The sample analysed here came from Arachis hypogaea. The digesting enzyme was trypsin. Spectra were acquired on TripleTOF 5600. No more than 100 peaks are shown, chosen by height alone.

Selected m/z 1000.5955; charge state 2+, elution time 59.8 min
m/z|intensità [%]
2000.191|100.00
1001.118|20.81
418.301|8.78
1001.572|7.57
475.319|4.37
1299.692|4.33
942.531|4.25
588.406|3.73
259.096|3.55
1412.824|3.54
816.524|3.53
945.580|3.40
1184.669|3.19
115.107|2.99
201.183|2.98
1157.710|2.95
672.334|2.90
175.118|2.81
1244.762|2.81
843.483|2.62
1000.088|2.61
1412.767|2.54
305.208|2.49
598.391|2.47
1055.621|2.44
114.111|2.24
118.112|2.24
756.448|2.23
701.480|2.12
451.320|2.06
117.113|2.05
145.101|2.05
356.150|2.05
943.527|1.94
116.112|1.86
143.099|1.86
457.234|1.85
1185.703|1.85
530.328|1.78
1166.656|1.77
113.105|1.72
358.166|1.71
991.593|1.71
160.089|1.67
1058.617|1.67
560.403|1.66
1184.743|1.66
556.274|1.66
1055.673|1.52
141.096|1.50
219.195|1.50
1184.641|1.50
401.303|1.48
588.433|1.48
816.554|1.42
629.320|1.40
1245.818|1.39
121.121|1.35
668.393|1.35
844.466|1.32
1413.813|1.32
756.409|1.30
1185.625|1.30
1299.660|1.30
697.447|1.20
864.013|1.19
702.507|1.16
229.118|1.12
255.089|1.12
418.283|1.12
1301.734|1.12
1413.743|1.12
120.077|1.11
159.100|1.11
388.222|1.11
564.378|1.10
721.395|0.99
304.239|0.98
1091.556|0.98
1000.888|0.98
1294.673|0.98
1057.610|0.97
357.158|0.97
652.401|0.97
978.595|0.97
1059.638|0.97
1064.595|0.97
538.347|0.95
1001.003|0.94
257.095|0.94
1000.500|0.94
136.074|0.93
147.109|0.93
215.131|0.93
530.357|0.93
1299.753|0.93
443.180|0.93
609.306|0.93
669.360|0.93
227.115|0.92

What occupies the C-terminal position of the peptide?
Arginine, i.e. R.

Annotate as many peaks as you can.
113.105 tag reporter; 114.111 tag reporter; 115.107 tag reporter; 116.112 tag reporter; 117.113 tag reporter; 118.112 tag reporter; 121.121 tag reporter; 175.118 y1; 418.301 b1; 443.180 SPEE internal; 457.234 DEIV internal; 475.319 b2; 530.328 y4; 560.403 a3; 588.406 b3; 701.480 b4; 816.524 b5; 942.531 y8; 943.527 y8 isotope; 991.593 precursor-H2O 2+; 1055.621 y9; 1157.710 b8; 1166.656 y10-H2O; 1184.641 y10; 1244.762 b9; 1299.692 y11; 1412.767 y12

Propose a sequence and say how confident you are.
(itraq8)-LGLIDEIVSPEELLR
ID confidence: 99%

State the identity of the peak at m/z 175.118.
The signal at m/z 175.118 corresponds to y1, namely the last residue (R), charge 1+.

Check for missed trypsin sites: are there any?
None were missed.

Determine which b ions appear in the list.
b1, b2, b3, b4, b5, b8 and b9.